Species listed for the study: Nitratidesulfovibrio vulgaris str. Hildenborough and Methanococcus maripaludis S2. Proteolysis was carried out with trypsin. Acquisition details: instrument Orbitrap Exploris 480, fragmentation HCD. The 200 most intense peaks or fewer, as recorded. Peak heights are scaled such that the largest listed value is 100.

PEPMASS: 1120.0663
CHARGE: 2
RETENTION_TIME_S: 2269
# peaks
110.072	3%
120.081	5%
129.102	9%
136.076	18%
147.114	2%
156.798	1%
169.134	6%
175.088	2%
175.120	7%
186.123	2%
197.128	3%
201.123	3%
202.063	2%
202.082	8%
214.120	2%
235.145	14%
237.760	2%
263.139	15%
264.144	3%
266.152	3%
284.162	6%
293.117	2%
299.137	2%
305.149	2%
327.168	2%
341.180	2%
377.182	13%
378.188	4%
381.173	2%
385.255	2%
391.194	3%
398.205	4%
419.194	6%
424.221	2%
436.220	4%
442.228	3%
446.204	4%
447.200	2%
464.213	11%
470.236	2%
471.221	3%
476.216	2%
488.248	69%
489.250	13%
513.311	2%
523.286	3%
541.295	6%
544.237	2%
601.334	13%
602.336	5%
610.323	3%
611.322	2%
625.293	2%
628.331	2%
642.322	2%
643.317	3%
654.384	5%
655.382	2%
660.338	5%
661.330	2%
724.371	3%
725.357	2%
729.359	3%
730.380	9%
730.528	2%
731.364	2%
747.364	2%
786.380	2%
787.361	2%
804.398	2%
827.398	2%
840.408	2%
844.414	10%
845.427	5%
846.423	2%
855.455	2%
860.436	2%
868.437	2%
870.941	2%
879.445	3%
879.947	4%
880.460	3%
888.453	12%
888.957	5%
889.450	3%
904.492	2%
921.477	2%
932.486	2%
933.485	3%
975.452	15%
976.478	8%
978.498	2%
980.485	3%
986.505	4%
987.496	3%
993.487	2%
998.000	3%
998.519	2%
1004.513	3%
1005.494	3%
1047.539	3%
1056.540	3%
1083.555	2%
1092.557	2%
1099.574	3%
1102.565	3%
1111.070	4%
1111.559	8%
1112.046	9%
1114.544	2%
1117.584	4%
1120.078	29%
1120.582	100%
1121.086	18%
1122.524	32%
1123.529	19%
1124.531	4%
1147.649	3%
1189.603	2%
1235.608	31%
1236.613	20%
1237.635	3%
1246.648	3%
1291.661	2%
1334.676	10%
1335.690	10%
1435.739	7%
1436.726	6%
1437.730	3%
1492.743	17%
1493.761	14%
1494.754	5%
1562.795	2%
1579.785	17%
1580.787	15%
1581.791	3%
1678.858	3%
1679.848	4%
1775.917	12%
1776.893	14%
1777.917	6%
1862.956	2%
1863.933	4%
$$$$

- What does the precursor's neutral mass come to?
  2238.118 Da [(m/z − 1.00728) × 2].

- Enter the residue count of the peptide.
  Its length is 20 residues.

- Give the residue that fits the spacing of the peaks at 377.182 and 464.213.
  Taking the difference yields 87.031, in agreement with serine (S), residue mass 87.032.

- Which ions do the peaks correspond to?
  immonium F at 120.081 | immonium Y at 136.076 | int. PV-CO at 169.134 | y1 at 175.120 | int. VN-CO at 186.123 | int. PV at 197.128 | int. TV at 201.123 | int. NS at 202.082 | int. VN at 214.120 | a2 at 235.145 | b2 at 263.139 | b2 isotope at 264.144 | int. SPV-H2O at 266.152 | int. SPV at 284.162 | int. NSP at 299.137 | int. PVSG at 341.180 | b3 at 377.182 | b3 isotope at 378.188 | y3 at 391.194 | int. VNSP at 398.205 | a4 at 436.220 | int. PVSGT at 442.228 | b4-H2O at 446.204 | b4 at 464.213 | y4-H2O at 470.236 | y4-NH3 at 471.221 | y4 at 488.248 | y4 isotope at 489.250 | int. PVSGTV at 541.295 | b5-NH3 at 544.237 | y5 at 601.334 | y5 isotope at 602.336 | b6-H2O at 642.322 | b6-NH3 at 643.317 | b6 at 660.338 | b7-H2O at 729.359 | y6 at 730.380 | b7 at 747.364 | b8-H2O at 786.380 | b8-NH3 at 787.361 | b8 at 804.398 | y7-NH3 at 827.398 | y7 at 844.414 | y16-H2O++ at 879.445 | y16-NH3++ at 879.947 | y16++ at 888.453 | y16++ isotope at 888.957 | y8 at 975.452 | y18-NH3++ at 980.485 | b10-H2O at 986.505 | b10-NH3 at 987.496 | b10 at 1004.513 | b11-H2O at 1099.574 | precursor-H2O++ at 1111.070 | precursor-NH3++ at 1111.559 | b11 at 1117.584 | y9 at 1122.524 | y9 isotope at 1123.529 | y9 2nd isotope at 1124.531 | y10 at 1235.608 | y10 isotope at 1236.613 | b12-H2O at 1246.648 | y11 at 1334.676 | y11 isotope at 1335.690 | y12 at 1435.739 | y13 at 1492.743 | y14 at 1579.785 | y14 isotope at 1580.787 | y14 2nd isotope at 1581.791 | y15 at 1678.858 | y15 isotope at 1679.848 | y16 at 1775.917 | y17 at 1862.956

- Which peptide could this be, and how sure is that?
  YVNSPVSGTVIFMNEIPSER
How sure: confident, 99%
Alternative assignments: n/a

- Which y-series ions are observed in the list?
  y1, y3, y4, y5, y6, y7, y8, y9, y10, y11, y12, y13, y14, y15, y16 and y17.

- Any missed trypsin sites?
  The peptide contains none.

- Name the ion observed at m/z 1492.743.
  The ion y13 gives the peak at m/z 1492.743; it corresponds to the last 13 residues (GTVIFMNEIPSER), charge 1+.